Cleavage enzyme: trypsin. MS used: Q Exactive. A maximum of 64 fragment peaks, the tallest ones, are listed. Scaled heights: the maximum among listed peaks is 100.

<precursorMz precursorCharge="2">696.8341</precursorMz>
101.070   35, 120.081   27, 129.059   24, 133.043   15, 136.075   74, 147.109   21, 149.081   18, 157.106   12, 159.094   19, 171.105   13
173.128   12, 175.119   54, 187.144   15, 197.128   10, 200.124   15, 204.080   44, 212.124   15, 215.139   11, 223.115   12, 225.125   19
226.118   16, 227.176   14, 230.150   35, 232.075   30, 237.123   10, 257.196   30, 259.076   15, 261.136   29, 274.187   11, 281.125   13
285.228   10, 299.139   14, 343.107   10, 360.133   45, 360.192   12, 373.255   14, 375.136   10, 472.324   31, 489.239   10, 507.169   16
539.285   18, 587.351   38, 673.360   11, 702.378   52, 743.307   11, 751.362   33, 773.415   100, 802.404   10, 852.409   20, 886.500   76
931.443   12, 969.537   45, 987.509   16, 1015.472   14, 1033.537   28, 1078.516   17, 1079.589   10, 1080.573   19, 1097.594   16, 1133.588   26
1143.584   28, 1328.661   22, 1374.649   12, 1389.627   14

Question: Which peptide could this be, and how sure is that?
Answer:
  C(cam)AQM(ox)LADDVVVR, 99%

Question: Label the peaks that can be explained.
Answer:
m/z 773.415: y_7
m/z 886.500: y_8
m/z 175.119: y_1
m/z 702.378: y_6
m/z 969.537: y_9-CH4SO
m/z 360.133: b_3
m/z 204.080: a_2
m/z 587.351: y_5
m/z 101.070: imm(Q)
m/z 472.324: y_4
m/z 232.075: b_2
m/z 1143.584: y_10-H2O
m/z 1033.537: y_9
m/z 1097.594: y_10-CH4SO
m/z 507.169: b_4
m/z 133.043: a_1
m/z 373.255: y_3
m/z 274.187: y_2
m/z 343.107: b_3-NH3
Apparently also in the isolation window: LTYYTPDYQTK, 2+, precursor 696.84. Ions: b_2 215.139, y_4 539.285, y_6 751.362, y_7 852.409, y_8 1015.472